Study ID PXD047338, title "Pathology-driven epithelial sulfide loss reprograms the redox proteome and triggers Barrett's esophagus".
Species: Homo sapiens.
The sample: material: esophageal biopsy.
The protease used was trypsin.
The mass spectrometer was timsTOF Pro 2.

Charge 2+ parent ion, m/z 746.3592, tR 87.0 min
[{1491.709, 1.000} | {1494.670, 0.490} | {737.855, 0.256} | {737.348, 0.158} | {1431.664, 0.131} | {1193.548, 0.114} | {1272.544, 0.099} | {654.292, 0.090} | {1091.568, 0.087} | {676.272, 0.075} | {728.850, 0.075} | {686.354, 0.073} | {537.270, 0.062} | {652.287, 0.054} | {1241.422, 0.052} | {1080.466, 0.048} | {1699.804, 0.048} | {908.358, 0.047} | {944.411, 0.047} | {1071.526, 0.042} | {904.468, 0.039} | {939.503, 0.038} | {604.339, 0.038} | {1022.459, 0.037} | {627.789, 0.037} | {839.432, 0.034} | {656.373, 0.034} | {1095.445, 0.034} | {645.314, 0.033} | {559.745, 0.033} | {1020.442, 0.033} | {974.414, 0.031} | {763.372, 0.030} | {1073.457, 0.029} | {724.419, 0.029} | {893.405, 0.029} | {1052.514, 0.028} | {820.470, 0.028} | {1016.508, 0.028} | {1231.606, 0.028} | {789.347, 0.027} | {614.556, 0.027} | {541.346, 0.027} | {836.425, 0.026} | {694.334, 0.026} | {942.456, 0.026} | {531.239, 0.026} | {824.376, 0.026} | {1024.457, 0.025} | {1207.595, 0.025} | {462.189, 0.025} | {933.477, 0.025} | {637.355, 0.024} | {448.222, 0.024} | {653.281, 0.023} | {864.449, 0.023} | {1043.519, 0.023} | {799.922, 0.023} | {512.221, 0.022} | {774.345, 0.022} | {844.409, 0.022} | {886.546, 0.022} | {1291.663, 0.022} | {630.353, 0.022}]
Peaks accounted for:
537.270,y4+
676.272,y5+
789.347,y6+
512.221,y8++
1080.466,y9+
1193.548,y10+
654.292,y11++
686.354,b7-NH3+
737.348,precursor-H2O++
737.855,precursor-NH3++
1491.709,precursor+
Candidates:
1. ALNLGYALDYAQR plus an aluminium ion in place of three protons (+23.958 Da), site not determined, moderate